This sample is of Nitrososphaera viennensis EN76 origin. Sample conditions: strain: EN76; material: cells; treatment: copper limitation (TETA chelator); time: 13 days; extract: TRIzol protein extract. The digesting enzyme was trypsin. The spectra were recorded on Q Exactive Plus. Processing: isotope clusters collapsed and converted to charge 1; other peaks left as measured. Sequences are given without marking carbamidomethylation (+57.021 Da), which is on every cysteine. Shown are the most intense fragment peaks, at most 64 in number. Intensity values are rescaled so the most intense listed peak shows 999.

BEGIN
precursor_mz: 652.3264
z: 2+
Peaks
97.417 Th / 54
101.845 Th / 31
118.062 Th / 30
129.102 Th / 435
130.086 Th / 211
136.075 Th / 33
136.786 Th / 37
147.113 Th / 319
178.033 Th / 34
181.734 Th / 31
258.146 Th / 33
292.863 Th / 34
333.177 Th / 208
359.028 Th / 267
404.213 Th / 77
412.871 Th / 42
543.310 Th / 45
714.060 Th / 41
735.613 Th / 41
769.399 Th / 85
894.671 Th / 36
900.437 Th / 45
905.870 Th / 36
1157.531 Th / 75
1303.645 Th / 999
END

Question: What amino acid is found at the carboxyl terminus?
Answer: Lysine (K).

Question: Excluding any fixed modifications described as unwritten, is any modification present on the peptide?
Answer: Modifications to report: none.

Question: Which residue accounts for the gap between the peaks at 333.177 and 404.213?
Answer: With a residue mass of 71.037, alanine (A) matches the gap of 71.036.

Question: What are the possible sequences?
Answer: VRTWPEMAGEK
ID confidence: firm

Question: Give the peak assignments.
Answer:
  147.113 y1+
  333.177 y3+
  404.213 y4+
  769.399 b6+
  900.437 b7+
  1157.531 b10+
  129.102 y1-H2O+
  130.086 y1-NH3+
  258.146 y2-H2O+
  1303.645 precursor+

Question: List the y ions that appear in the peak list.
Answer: y1, y3 and y4.

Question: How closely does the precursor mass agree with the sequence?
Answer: The calculated m/z is 652.3268, so the error is -0.6 ppm.